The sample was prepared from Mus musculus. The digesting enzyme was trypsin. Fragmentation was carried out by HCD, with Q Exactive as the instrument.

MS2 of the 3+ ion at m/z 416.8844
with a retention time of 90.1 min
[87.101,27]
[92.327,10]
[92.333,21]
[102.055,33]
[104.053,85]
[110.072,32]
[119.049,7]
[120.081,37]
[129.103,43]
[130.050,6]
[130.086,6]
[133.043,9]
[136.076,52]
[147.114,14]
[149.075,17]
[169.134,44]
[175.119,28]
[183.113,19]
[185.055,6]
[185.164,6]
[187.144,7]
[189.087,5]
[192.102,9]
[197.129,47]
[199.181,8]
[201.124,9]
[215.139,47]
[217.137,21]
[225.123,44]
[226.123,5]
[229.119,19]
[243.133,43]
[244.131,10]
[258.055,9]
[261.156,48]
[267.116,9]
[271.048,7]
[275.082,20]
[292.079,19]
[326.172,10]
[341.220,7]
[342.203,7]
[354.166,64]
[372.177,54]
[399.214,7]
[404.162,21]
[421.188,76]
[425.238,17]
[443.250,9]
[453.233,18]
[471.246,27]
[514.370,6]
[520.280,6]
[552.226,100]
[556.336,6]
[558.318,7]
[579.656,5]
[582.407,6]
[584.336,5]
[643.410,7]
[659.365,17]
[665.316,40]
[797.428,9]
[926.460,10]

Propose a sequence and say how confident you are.
ELEVLLMC(+57.02)NK
Chance of being right: 99%

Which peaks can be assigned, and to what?
552.226 y4, 104.053 imm M, 421.188 y3, 354.166 b3-H2O, 372.177 b3, 261.156 y2, 215.139 a2, 225.123 b2-H2O, 243.133 b2, 129.103 y1-H2O, 665.316 y5, 102.055 a1, 471.246 b4, 404.162 y3-NH3, 275.082 int C(+57.02)N, 229.119 int EV, 292.079 int MC(+57.02), 453.233 b4-H2O, 147.114 y1, 244.131 y2-NH3, 133.043 imm C(cam), 201.124 int EV-CO, 443.250 a4, 342.203 int LEV, 556.336 a5, 130.086 y1-NH3, 584.336 b5

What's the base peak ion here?
m/z 552.226, ion y4, the last 4 residues (MCNK), charge 1+.

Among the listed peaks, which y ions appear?
y1, y2, y3, y4 and y5.

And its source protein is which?
Large ribosomal subunit protein eL32 (Rpl32, P62911), residues 84 to 93.